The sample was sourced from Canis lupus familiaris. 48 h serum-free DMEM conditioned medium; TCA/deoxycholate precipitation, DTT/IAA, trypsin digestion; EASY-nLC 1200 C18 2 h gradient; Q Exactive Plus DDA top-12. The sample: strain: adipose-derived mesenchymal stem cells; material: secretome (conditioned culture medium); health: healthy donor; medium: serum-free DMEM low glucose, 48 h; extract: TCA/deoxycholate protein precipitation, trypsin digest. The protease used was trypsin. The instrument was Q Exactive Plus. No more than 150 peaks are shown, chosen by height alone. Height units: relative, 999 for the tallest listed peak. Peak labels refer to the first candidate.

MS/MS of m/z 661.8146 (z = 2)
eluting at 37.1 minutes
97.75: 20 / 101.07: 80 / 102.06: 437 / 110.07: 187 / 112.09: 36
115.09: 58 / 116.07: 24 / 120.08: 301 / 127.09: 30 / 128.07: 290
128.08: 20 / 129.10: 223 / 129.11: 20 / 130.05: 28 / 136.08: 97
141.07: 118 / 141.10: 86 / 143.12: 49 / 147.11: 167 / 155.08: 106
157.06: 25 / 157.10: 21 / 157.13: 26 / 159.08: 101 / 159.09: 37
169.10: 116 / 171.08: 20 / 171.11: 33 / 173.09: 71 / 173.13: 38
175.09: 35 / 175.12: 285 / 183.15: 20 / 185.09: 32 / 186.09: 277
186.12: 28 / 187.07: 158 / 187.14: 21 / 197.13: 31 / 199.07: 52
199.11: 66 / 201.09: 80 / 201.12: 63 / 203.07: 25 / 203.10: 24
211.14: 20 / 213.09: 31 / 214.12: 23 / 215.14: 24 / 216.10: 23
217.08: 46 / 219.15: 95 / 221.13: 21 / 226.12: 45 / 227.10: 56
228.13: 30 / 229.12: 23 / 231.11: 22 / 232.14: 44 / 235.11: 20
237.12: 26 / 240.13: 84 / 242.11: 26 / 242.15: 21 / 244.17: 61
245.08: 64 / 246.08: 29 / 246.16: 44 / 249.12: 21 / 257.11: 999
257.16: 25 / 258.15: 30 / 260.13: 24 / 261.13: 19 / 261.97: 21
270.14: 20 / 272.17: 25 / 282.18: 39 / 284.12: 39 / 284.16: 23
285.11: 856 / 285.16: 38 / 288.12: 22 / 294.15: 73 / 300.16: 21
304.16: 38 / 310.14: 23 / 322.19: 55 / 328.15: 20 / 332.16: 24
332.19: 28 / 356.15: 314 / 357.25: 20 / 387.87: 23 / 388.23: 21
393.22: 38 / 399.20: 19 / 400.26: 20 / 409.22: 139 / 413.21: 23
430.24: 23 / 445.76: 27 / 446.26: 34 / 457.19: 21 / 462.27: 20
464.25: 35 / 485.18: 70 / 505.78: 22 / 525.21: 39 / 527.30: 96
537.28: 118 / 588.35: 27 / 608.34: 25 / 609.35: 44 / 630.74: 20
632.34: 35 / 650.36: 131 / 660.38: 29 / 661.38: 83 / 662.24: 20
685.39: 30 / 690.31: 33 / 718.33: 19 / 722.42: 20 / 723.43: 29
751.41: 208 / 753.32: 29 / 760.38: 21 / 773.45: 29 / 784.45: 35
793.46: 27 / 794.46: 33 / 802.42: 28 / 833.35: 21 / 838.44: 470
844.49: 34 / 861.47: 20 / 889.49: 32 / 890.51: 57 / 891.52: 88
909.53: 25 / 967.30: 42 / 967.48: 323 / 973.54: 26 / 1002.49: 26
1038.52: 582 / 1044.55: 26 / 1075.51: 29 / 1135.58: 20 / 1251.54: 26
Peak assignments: 175.12 = y1+ +R | 322.19 = y2+ +F | 409.22 = y3+ +S | 537.28 = y4+ +Q | 650.36 = y5+ +L | 751.41 = y6+ +T | 838.44 = y7+ +S | 967.48 = y8+ +E | 1038.52 = y9+ +A | 285.11 = b2+ +[Delta:H(2)C(2)]-EE | 356.15 = b3+ +A | 128.07 = a1+ | 257.11 = a2+ | 328.15 = a3+ | 173.09 = int(EA-CO) | 187.14 = int(TL-CO) | 197.13 = int(TL-H2O) | 199.07 = int(ES-H2O) | 201.09 = int(EA) | 215.14 = int(TL) | 216.10 = int(QS) | 217.08 = int(ES) | 235.11 = int(SF) | 242.15 = int(LQ) | 288.12 = int(AES) | 101.07 = imm(Q) | 102.06 = imm(E) | 112.09 = imm(R-NH3) | 120.08 = imm(F) | 129.11 = imm(R)
Suggested sequence: [Delta:H(2)C(2)]-EEAESTLQSFR
Assignment confidence: 85%
Alternative assignments: other (prob. 15%)
Modifications: an acetaldehyde adduct on the N-terminus; Calculated monoisotopic mass: 1321.6150 Da; Bond coverage: 9 of 10